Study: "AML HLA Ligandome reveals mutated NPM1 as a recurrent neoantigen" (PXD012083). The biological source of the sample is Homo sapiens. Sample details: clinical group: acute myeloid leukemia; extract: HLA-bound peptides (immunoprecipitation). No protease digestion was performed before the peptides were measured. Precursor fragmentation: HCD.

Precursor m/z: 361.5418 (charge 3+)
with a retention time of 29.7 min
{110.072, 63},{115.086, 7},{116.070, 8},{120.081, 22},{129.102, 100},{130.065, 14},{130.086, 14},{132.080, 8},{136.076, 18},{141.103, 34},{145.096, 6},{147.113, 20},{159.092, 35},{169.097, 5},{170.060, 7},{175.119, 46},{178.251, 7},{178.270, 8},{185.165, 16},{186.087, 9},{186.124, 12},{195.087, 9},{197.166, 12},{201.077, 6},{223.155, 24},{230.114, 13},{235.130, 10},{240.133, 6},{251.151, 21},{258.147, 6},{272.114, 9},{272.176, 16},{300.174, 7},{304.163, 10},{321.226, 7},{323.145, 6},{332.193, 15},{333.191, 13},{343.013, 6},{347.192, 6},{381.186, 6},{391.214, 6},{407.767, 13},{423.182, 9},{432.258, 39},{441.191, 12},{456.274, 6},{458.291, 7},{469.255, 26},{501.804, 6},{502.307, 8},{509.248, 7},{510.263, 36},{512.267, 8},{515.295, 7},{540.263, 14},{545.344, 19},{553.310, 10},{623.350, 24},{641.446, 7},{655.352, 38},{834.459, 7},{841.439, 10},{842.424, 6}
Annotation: 147.11 = y1; 332.19 = y3; 469.26 = y4; 235.13 = y4(2+); 655.35 = y6; 841.44 = y7; 515.30 = b4; 258.15 = b4(2+); 129.10 = y1-18; 130.09 = y1-17; 323.15 = internal HGQ; 381.19 = internal SVHG; 110.07 = imm. H; 159.09 = imm. W
Call: KLWSVHGQK, confident
Calculated mass: 1081.6033 Da
Intensity explained: 36%
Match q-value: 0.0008
Measured neutral mass: 1081.604 Da
Order not shown by the fragments: K1-L2, G7-Q8